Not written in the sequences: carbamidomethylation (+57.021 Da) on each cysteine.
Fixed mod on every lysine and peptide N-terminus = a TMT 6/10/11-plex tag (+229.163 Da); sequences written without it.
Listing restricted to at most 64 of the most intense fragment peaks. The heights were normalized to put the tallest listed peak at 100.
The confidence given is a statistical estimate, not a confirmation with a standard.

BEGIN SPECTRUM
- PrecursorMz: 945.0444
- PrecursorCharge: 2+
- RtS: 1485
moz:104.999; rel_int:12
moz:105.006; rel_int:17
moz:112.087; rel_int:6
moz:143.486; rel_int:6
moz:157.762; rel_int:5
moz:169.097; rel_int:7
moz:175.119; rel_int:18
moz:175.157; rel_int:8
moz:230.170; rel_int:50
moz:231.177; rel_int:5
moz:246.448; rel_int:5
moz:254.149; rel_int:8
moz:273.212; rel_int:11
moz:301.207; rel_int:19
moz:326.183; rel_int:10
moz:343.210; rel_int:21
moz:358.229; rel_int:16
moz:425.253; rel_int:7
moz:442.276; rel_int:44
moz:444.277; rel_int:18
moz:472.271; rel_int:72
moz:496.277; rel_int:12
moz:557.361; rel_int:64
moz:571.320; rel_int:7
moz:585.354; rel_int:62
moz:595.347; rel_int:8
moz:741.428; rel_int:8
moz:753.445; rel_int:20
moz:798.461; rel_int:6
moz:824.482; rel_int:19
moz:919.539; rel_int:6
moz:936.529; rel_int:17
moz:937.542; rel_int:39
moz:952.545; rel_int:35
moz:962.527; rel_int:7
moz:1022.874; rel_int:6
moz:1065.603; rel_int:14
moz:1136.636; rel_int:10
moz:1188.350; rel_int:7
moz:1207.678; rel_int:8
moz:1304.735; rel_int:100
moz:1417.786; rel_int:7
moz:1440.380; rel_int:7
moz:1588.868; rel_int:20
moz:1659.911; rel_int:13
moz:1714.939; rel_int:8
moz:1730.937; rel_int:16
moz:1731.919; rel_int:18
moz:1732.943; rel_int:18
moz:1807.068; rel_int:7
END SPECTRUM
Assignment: AGNLPAAQPVGLEVPAR, 0.99
Modified residues: only the fixed ones; Elemental formula: C81[13C]4H142N23[15N]O24; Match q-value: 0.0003; Observed mass: 1888.074 Da; Residues the ladder does not order: P9-V10, G11-L12, P15-A16
Peak annotations:
1304.735: y13
472.271: b3
557.361: a4
585.354: b4
230.170: intact tag
442.276: y4
937.542: y9
952.545: b8
343.210: y3
1588.868: y16
753.445: b6
824.482: b7
301.207: b1
444.277: a3
175.119: y1
936.529: prec-NH3++
358.229: b2
1065.603: y10
496.277: internal-PVGLE
273.212: a1
1136.636: y11
326.183: y3-NH3
254.149: internal-PVG
741.428: y7
595.347: internal-PVGLEV
1207.678: y12
571.320: y5
425.253: y4-NH3
169.097: internal-PA
919.539: y9-H2O
112.087: imm(R-NH3)

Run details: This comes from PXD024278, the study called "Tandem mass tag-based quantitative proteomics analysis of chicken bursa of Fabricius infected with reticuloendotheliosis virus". The analysed material came from Gallus gallus. The sample: strain: specific-pathogen-free chicken; material: bursa of Fabricius; fraction: 5. Peptides were generated by digestion with trypsin. The instrument was Q Exactive Plus, and the fragmentation method was HCD.